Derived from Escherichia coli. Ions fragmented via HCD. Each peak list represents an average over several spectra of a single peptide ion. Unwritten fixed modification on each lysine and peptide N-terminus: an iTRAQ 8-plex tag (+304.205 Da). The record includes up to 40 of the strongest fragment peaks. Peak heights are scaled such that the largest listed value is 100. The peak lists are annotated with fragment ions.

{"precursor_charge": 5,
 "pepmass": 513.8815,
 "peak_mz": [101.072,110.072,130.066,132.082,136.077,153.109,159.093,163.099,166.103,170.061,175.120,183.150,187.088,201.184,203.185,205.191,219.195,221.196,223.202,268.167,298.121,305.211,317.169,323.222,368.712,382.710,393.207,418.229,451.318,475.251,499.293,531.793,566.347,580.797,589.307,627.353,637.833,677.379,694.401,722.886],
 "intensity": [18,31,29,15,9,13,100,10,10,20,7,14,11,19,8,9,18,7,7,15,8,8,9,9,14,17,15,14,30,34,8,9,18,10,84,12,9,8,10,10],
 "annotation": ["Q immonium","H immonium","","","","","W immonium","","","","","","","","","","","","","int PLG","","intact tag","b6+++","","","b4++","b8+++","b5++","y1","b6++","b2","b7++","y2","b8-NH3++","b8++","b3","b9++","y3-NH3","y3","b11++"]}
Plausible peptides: {"GHQHANLDPLGLWQQDK": "very high"}
PTMs: only the fixed ones
Chemical formula: C100[13C]14H177N33[15N]2O32
Calculated monoisotopic mass: 2564.3709 Da
Intensity explained: 66%
Cleavages seen: 12 of 16
Taxon: Escherichia coli
Order taken from the database: G1-H2, L10-G11, L12-Q14